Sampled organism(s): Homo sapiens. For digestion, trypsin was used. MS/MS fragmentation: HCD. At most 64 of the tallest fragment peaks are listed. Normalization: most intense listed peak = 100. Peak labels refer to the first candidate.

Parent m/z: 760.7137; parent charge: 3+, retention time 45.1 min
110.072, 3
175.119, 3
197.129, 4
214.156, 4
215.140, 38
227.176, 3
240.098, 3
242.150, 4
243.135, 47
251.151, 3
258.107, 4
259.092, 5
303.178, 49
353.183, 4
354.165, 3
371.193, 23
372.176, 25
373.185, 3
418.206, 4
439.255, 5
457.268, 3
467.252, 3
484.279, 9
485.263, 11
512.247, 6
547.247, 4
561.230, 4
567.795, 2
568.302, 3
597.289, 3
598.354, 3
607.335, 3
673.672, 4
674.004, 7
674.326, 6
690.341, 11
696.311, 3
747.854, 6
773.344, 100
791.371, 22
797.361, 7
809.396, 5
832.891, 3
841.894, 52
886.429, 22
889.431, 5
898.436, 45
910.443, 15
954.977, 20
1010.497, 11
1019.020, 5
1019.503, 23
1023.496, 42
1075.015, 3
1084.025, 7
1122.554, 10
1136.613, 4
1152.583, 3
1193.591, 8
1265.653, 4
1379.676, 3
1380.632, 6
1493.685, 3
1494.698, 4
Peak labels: H immonium = 110.072, y1 = 175.119, a2 = 215.140, internal LL = 227.176, b2 = 243.135, internal HI = 251.151, internal EQ(deam) = 259.092, y2 = 303.178, b3-H2O = 354.165, b3 = 372.176, y3 = 418.206, a4 = 457.268, b4-H2O = 467.252, b4 = 485.263, y8²⁺ = 512.247, y4 = 547.247, y11²⁺ = 690.341, y12²⁺ = 747.854, y6 = 773.344, y13²⁺ = 791.371, y14-H2O²⁺ = 832.891, y14²⁺ = 841.894, y7 = 886.429, y15-H2O²⁺ = 889.431, y15²⁺ = 898.436, y16²⁺ = 954.977, y17-H2O²⁺ = 1010.497, y17²⁺ = 1019.503, y8 = 1023.496, y18-H2O²⁺ = 1075.015, y18²⁺ = 1084.025, y9 = 1122.554, y10 = 1193.591, y11 = 1379.676, y12 = 1494.698
Suggested sequence: IEQ(deam)LLTSDWAVHIPEEDQR (0.85); else IEQLLTSDWAVHIPEEDQR via the M+1 peak (0.10)
PTMs: deamidation on Q3 | Formula: C100H154N26O35 | Calculated monoisotopic mass: 2279.1070 Da | Precursor error: +5.4 ppm | Share of listed intensity explained: 80% | Cleavages seen: 17 of 18 | Species: Homo sapiens